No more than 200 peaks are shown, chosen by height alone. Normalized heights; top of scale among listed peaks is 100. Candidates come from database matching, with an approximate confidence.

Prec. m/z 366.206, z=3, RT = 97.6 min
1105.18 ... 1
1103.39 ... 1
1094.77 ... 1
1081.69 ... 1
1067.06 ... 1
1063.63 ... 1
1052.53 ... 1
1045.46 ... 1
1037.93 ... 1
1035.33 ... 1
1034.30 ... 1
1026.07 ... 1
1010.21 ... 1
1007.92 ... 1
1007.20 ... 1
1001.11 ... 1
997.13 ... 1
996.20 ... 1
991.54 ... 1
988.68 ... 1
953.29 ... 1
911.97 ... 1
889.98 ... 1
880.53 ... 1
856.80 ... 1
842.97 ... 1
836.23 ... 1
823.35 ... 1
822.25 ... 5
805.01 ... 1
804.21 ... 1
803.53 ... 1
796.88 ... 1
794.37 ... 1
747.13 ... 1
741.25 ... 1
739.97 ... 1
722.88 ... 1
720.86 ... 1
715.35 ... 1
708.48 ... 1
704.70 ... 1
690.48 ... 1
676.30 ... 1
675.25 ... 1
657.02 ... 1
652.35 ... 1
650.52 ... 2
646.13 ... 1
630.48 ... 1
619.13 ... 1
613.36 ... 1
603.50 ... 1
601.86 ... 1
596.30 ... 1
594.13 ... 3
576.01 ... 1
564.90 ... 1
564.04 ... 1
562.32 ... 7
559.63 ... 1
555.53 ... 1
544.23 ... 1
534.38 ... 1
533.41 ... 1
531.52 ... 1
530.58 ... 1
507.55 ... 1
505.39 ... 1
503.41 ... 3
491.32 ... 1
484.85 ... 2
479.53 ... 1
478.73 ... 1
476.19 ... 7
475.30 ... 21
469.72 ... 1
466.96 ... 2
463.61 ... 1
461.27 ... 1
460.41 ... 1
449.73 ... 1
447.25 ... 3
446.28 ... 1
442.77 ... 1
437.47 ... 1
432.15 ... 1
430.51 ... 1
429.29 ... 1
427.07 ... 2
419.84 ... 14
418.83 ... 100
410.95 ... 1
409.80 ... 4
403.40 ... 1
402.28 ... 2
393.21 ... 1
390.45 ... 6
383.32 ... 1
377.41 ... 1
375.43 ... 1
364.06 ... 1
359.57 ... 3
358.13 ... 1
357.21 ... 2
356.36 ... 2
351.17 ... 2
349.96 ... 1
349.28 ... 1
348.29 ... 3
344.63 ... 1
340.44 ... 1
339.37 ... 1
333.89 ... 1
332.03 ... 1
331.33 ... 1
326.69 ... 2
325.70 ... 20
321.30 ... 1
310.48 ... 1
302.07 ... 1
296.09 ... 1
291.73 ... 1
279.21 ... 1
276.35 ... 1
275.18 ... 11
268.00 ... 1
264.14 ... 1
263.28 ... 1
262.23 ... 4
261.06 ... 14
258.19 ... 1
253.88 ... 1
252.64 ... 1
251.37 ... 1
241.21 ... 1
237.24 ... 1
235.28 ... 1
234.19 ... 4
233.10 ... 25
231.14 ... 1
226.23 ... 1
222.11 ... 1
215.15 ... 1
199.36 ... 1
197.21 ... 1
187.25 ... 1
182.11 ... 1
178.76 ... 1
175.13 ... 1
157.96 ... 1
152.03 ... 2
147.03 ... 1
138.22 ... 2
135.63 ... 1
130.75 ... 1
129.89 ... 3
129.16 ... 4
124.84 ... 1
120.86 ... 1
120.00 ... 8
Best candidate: FLADFIDKK 99%
Mods: none
Formula: C53H81N11O14
Calculated monoisotopic mass: 1095.5964 Da
Matched intensity: 61%
Protein match: Glutathione S-transferase (KIW84_021437, A0A9D5B9B4)
Species: Pisum sativum
Ions assigned: imm F (120.00), y1-H2O (129.16), a2 (233.10), b2 (261.06), y2 (275.18), y5++ (325.70), y3 (390.45), y7-H2O++ (409.80), y7++ (418.83), b4 (447.25), y8++ (475.30), y4 (503.41), b5 (594.13), b7 (822.25), b7 isotope (823.35)

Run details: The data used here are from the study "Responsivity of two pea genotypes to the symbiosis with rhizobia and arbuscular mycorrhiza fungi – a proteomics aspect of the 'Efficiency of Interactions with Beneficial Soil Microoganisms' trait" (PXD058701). Derived from Lathyrus oleraceus. Roots ground frozen, phenol extraction with methanol/ammonium acetate precipitation, TCEP/iodoacetamide, trypsin digestion, C18 stage-tip cleanup; label-free nanoLC (PepMap C18) DDA on LTQ-Orbitrap XL. Recorded for this sample: strain: k-3358 (low responsive); material: root; treatment: Rhizobium leguminosarum bv. viciae RCAM 1026 + arbuscular mycorrhizal fungi; time: 4 weeks growth; medium: non-sterile soil. Cleavage enzyme: trypsin. Fragmentation | CID. Fragment masses are of low resolution, good to about 0.5 m/z.